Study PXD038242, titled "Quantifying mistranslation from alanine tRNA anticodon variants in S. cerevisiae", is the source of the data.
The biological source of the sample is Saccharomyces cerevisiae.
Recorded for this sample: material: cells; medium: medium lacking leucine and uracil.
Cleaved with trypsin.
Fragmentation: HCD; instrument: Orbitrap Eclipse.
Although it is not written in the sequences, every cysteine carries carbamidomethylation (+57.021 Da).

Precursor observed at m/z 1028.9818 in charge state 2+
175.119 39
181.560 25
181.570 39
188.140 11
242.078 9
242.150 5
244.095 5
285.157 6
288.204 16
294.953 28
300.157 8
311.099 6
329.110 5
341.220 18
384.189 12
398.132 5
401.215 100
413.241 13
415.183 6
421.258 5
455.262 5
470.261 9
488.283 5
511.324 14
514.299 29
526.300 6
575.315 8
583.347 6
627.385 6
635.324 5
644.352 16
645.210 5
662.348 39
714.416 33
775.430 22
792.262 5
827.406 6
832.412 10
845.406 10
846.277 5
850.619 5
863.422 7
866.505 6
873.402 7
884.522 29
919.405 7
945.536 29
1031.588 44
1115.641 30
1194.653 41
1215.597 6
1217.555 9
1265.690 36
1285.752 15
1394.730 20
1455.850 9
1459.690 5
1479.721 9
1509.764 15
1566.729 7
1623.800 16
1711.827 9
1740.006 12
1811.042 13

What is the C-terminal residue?
Arginine, written R.

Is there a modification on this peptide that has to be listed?
Yes, modified as follows: acetylation on K12.

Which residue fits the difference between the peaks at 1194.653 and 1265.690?
The two peaks differ by 71.037; this matches alanine (A), residue mass 71.037.

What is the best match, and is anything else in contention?
DGSSSNDEAYFK[Acetyl]SLLPER [0.99]

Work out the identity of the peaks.
y(1) = 175.119 | b(3)-H2O = 242.078 | b(4)-H2O = 329.110 | y(3)-NH3 = 384.189 | y(3) = 401.215 | y(4) = 514.299 | y(5) = 627.385 | b(7)-H2O = 645.210 | y(6) = 714.416 | b(8) = 792.262 | b(9)-NH3 = 846.277 | y(7)-H2O = 866.505 | y(7) = 884.522 | y(8) = 1031.588 | y(9) = 1194.653 | y(10) = 1265.690 | y(11) = 1394.730 | y(12) = 1509.764 | y(13) = 1623.800